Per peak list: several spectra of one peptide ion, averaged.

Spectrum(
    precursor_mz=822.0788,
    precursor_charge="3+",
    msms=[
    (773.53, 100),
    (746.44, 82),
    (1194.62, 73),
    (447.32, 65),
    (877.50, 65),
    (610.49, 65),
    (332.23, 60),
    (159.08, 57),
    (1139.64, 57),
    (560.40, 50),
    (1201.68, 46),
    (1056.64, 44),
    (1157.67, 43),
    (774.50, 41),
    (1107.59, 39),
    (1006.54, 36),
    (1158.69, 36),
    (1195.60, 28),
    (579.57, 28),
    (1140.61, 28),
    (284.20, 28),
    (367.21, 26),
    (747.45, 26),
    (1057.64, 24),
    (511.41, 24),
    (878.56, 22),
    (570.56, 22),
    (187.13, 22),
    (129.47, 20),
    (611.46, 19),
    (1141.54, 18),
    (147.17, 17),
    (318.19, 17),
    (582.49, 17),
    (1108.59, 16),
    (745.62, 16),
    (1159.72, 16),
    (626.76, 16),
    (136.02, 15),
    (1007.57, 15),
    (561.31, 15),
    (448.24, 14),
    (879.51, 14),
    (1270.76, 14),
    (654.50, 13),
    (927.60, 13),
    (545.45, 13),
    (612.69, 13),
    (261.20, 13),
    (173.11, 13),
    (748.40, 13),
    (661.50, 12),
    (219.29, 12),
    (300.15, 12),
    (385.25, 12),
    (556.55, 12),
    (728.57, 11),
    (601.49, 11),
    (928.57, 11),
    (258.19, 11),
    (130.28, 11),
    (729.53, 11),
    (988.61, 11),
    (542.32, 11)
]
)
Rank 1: FLLHVYPGETLSTEMWLDGQK
How sure: secure
Modifications: none; Formula: C114H170N26O33S; Monoisotopic mass: 2463.2144 Da; Bonds covered: 16 of 20
Peak annotations:
m/z 136.02: immonium Y
m/z 147.17: y1
m/z 159.08: immonium W
m/z 258.19: y2-NH3
m/z 261.20: b2
m/z 332.23: y3
m/z 447.32: y4
m/z 448.24: y4 13C
m/z 511.41: b4
m/z 542.32: y5-H2O
m/z 560.40: y5
m/z 561.31: y5 13C
m/z 570.56: b10-H2O 2+
m/z 579.57: b10 2+
m/z 582.49: a5
m/z 610.49: b5
m/z 611.46: b5 13C
m/z 654.50: y11 2+
m/z 746.44: y6
m/z 747.45: y6 13C
m/z 773.53: b6
m/z 774.50: b6 13C
m/z 877.50: y7
m/z 878.56: y7 13C
m/z 927.60: b8
m/z 988.61: y8-H2O
m/z 1006.54: y8
m/z 1007.57: y8 13C
m/z 1056.64: b9
m/z 1057.64: b9 13C
m/z 1107.59: y9
m/z 1108.59: y9 13C
m/z 1139.64: b10-H2O
m/z 1140.61: b10-H2O 13C
m/z 1157.67: b10
m/z 1158.69: b10 13C
m/z 1194.62: y10
m/z 1195.60: y10 13C
m/z 1270.76: b11

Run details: In terms of species, the sample is from Zea mays. The data were collected using HCD fragmentation. Fragment m/z values are accurate only to about 0.5.